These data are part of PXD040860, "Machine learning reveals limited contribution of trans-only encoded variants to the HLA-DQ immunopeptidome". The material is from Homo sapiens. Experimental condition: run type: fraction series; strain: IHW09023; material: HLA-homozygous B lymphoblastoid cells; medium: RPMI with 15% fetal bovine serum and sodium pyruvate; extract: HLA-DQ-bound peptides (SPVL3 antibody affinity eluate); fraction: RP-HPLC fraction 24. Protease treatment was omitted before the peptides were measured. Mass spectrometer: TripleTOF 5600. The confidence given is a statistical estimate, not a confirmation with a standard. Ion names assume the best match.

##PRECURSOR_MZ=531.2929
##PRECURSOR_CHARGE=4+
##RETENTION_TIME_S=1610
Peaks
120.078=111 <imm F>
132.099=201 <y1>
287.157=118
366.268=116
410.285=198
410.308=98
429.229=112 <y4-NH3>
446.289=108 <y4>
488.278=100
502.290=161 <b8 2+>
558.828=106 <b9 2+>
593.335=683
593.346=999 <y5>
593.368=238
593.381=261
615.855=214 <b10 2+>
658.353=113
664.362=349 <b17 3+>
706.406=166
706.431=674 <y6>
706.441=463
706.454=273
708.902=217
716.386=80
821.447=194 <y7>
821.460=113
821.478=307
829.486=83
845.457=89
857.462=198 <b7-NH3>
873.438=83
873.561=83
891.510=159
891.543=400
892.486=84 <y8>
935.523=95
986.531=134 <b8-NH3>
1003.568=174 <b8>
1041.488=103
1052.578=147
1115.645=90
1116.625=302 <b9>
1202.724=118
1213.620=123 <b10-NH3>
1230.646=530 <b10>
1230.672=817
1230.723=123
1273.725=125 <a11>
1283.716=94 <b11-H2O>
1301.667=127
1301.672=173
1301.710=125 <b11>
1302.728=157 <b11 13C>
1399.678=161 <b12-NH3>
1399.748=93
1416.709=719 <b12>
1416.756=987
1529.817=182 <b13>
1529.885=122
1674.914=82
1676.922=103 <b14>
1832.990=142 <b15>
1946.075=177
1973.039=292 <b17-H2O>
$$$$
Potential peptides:
#1 ITRARFEELNADLFRGTL (prob. 99%)
Modifications: none | Calculated monoisotopic mass: 2121.1331 Da | Share of listed intensity explained: 47% | Precursor neutral mass: 2121.142 Da | Order taken from the database: I1-E8, G16-T17